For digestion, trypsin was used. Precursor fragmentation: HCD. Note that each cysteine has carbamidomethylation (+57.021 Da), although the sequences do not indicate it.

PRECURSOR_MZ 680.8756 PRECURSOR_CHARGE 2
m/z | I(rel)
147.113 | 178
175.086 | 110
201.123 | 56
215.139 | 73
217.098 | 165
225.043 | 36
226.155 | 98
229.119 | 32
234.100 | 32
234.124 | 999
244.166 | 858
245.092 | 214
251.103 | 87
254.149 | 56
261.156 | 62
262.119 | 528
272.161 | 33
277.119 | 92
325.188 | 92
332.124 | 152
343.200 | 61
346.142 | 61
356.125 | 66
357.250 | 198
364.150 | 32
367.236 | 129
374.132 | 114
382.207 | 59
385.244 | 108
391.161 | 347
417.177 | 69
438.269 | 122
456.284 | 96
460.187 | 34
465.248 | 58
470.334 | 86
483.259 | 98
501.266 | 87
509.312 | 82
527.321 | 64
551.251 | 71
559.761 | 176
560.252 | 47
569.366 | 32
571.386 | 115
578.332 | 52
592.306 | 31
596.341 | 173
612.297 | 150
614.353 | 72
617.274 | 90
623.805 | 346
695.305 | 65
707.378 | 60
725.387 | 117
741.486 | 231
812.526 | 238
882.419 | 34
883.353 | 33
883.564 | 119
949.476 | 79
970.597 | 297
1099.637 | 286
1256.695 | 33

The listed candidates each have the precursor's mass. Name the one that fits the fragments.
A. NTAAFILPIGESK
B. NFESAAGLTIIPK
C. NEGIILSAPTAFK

Answer: B, NFESAAGLTIIPK. Totals of matched b and y ions: 1 for A, 12 for B and 1 for C.

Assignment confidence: almost certain
Peak assignments: 147.11 = y_1, 215.14 = LT internal, 226.16 = y_2-H2O, 234.12 = a_2, 244.17 = y_2, 245.09 = b_2-NH3, 254.15 = GLT-H2O internal, 262.12 = b_2, 272.16 = GLT internal, 277.12 = FE internal, 343.20 = AGLT internal, 346.14 = FES-H2O internal, 357.25 = y_3, 364.15 = FES internal, 374.13 = b_3-NH3, 385.24 = GLTI internal, 391.16 = b_3, 460.19 = b_4-H2O, 470.33 = y_4, 571.39 = y_5, 741.49 = y_7, 812.53 = y_8, 883.56 = y_9, 970.60 = y_10, 1099.64 = y_11